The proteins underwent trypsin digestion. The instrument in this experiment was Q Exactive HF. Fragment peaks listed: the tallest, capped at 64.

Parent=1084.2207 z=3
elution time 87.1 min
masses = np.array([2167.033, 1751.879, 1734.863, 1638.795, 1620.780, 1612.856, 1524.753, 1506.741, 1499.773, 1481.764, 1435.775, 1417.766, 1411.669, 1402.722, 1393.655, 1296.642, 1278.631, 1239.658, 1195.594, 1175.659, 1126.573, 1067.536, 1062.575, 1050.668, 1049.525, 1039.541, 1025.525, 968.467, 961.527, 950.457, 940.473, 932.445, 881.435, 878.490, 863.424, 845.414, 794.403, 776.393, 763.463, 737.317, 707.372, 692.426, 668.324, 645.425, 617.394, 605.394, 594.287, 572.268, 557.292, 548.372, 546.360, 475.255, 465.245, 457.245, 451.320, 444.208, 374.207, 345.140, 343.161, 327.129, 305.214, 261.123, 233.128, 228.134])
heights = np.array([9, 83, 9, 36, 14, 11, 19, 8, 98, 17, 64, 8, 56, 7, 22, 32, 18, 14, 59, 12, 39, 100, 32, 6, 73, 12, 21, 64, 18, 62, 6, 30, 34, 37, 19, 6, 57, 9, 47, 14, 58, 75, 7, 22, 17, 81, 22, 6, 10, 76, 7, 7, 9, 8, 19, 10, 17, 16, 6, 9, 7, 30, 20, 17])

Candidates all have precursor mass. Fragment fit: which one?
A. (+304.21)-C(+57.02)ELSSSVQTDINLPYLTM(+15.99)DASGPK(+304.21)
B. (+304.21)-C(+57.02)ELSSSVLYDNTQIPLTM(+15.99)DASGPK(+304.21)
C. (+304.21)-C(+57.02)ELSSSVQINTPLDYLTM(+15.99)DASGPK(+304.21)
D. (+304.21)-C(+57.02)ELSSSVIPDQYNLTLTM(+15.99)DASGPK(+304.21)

Choose A, (+304.21)-C(+57.02)ELSSSVQTDINLPYLTM(+15.99)DASGPK(+304.21).

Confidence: high
Fragment ions: b7 at 1067.536 | y11 at 1499.773 | b13 at 1751.879 | y3 at 605.394 | y2 at 548.372 | y4 at 692.426 | b7-H2O at 1049.525 | b6 at 968.467 | y11-CH4SO at 1435.775 | b6-H2O at 950.457 | b8 at 1195.594 | b3 at 707.372 | b4 at 794.403 | b10 at 1411.669 | y5 at 763.463 | y8 at 1126.573 | y6 at 878.490 | b12 at 1638.795 | b5 at 881.435 | y8-CH4SO at 1062.575 | b9 at 1296.642 | internal PY at 261.123 | b10-H2O at 1393.655 | b2 at 594.287 | y7 at 1025.525 | internal PY-CO at 233.128 | y1 at 451.320 | b5-H2O at 863.424 | b11 at 1524.753 | y7-CH4SO at 961.527 | b9-H2O at 1278.631 | internal LPY at 374.207 | internal VQ at 228.134 | y11-H2O at 1481.764 | internal QTD at 345.140 | y9 at 1239.658 | b12-H2O at 1620.780 | internal PYLTM(+15.99)D at 737.317 | a7 at 1039.541 | y9-CH4SO at 1175.659 | y12 at 1612.856 | internal VQTD at 444.208 | b13-NH3 at 1734.863 | internal QTD-H2O at 327.129 | b1 at 465.245 | b4-H2O at 776.393 | b11-H2O at 1506.741 | internal PYLT at 475.255 | y10 at 1402.722 | intact tag at 305.214 | internal DIN at 343.161 | a6 at 940.473